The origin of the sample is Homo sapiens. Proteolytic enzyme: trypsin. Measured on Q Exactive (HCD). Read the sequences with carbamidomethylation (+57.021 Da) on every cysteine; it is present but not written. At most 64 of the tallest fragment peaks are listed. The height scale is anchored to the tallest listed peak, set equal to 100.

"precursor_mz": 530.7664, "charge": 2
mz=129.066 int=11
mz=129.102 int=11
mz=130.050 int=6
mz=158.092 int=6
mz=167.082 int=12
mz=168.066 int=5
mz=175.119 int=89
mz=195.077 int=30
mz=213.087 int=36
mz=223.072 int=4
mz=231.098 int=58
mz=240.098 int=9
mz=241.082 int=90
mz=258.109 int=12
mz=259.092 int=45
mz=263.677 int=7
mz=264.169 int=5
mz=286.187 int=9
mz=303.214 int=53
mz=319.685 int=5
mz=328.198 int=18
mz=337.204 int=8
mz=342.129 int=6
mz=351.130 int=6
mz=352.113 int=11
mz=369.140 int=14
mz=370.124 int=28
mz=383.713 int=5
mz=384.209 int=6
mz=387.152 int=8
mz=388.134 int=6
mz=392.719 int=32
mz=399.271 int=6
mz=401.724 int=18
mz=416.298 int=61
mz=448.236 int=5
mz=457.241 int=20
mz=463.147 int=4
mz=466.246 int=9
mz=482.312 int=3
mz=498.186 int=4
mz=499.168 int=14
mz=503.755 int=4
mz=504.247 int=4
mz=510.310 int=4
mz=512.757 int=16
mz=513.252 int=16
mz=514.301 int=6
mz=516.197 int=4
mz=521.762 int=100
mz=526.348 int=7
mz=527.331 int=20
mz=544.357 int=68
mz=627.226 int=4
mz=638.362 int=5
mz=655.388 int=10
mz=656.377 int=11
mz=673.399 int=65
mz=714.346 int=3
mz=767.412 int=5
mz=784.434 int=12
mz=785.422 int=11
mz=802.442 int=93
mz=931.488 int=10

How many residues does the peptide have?
Number of residues: 8.

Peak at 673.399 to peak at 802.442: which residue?
The residue matching the gap of 129.043 is glutamate (E), residue mass 129.043.

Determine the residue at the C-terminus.
It is arginine (R).

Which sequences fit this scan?
  EEEEQLKR, probability 99%

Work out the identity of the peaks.
| m/z | ion |
|---|---|
| 158.09 | y1-NH3 |
| 175.12 | y1 |
| 231.10 | a2 |
| 240.10 | int EQ-H2O |
| 241.08 | b2-H2O |
| 258.11 | int EQ |
| 259.09 | b2 |
| 264.17 | y4-NH3^2 |
| 286.19 | y2-NH3 |
| 303.21 | y2 |
| 328.20 | y5-H2O^2 |
| 337.20 | y5^2 |
| 369.14 | int EEQ-H2O |
| 370.12 | b3-H2O |
| 387.15 | int EEQ |
| 388.13 | b3 |
| 392.72 | y6-H2O^2 |
| 399.27 | y3-NH3 |
| 401.72 | y6^2 |
| 416.30 | y3 |
| 457.24 | y7-H2O^2 |
| 466.25 | y7^2 |
| 499.17 | b4-H2O |
| 516.20 | int EEEQ |
| 521.76 | parent-H2O^2 |
| 526.35 | y4-H2O |
| 527.33 | y4-NH3 |
| 544.36 | y4 |
| 627.23 | b5-H2O |
| 655.39 | y5-H2O |
| 656.38 | y5-NH3 |
| 673.40 | y5 |
| 784.43 | y6-H2O |
| 785.42 | y6-NH3 |
| 802.44 | y6 |
| 931.49 | y7 |

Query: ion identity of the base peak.
m/z 521.762 is parent-H2O^2: the whole peptide after loss of water.

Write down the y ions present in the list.
y1, y2, y3, y4, y5, y6 and y7.

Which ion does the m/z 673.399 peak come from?
The peak at m/z 673.399 is y5: the last 5 residues (EQLKR), charge 1+.